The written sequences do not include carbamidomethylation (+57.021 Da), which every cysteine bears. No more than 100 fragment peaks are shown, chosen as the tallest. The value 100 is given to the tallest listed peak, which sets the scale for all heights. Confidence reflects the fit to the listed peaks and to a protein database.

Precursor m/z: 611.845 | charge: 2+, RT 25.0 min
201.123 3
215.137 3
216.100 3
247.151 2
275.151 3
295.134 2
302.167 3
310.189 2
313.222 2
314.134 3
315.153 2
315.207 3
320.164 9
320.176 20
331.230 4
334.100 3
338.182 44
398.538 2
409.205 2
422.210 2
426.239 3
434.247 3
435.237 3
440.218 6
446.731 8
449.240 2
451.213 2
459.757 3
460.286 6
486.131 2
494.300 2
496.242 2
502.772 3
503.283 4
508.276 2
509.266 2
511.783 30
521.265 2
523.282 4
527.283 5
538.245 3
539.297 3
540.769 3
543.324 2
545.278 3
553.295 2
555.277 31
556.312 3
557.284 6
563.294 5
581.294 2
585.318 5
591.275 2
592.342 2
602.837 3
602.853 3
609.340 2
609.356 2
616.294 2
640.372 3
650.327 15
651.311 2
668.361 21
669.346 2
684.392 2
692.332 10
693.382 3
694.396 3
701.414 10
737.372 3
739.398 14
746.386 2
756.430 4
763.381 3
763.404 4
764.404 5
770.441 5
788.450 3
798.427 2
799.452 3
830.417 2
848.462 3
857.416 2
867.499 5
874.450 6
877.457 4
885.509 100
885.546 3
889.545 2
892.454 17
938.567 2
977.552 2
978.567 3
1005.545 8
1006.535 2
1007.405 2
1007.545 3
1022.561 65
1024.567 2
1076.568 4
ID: SLHPSQIEIAK, probability 0.99
PTMs: none; Explained intensity: 66%; Bonds covered: 9 of 10; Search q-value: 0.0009; Protein: Citrate lyase beta subunit (CCNA_03094, A0A0H3CAR4); Organism: Caulobacter vibrioides; Observed mass: 1221.675 Da
Matched peaks:
ion	m/z
b2+	201.12
a3+	310.19
y3-H2O+	313.22
b3-H2O+	320.18
y3+	331.23
b3+	338.18
y8-H2O++	434.25
b4+	435.24
b8++	446.73
y4+	460.29
y9-H2O++	502.77
y9++	511.78
int(PSQIE)	555.28
p-H2O++	602.84
b6+	650.33
int(PSQIEI)	668.36
y6-NH3+	684.39
y6+	701.41
b7-NH3+	746.39
b7+	763.40
y7-H2O+	770.44
y7+	788.45
y8-H2O+	867.50
b8-H2O+	874.45
y8+	885.51
b8+	892.45
b9+	1005.55
y9+	1022.56
b10+	1076.57

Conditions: In terms of species, the sample is from Caulobacter vibrioides NA1000. The protease here was trypsin. What were the spectra measured on? timsTOF Pro.